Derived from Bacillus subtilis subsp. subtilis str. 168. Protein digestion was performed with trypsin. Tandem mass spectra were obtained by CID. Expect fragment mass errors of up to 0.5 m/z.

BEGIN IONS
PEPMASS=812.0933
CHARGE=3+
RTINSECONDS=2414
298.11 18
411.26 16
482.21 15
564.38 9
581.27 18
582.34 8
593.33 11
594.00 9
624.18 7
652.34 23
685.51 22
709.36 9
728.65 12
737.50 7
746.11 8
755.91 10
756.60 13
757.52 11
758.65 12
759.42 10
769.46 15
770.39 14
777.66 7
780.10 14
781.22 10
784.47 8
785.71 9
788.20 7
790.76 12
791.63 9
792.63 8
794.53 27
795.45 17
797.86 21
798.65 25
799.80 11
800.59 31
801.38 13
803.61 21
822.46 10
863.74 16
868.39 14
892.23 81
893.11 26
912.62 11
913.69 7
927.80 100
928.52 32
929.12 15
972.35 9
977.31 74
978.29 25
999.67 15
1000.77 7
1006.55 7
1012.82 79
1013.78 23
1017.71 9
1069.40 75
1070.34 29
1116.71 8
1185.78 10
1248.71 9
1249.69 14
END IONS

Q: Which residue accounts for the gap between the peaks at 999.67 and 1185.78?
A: Subtraction gives 186.11, which matches the residue mass of tryptophan (W) (186.08).

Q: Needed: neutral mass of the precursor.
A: 2433.258 Da, found by subtracting 1.00728 from the m/z and multiplying the difference by 3.

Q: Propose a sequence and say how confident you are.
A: C(+57.02)HLAVAGLPNTDWSGVAPRIATK
Match confidence: confident
Alternatives: -

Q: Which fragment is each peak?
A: 298.11 [b2]; 411.26 [b3]; 482.21 [b4]; 581.27 [b5]; 582.34 [b5 iso1]; 593.33 [y11 2+]; 652.34 [b6]; 685.51 [y6]; 709.36 [b7]; 756.60 [y7]; 758.65 [y14 2+]; 822.46 [b8]; 863.74 [y16 2+]; 892.23 [y17 2+]; 912.62 [y9]; 913.69 [y9 iso1]; 927.80 [y18 2+]; 977.31 [y19 2+]; 999.67 [y10]; 1000.77 [y10 iso1]; 1012.82 [y20 2+]; 1069.40 [y21 2+]; 1116.71 [b11-H2O]; 1185.78 [y11]; 1249.69 [b12]

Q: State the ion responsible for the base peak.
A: The peak at m/z 927.80 is the ion y18 2+, which here means the last 18 residues (AGLPNTDWSGVAPRIATK), charge 2+.

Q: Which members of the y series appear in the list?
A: y6, y7, y9, y10, y11, y14, y16, y17, y18, y19, y20 and y21.

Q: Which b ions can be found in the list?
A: b2, b3, b4, b5, b6, b7, b8 and b12.

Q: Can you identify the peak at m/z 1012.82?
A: m/z 1012.82 is due to y20 2+, that is, the last 20 residues (AVAGLPNTDWSGVAPRIATK), charge 2+.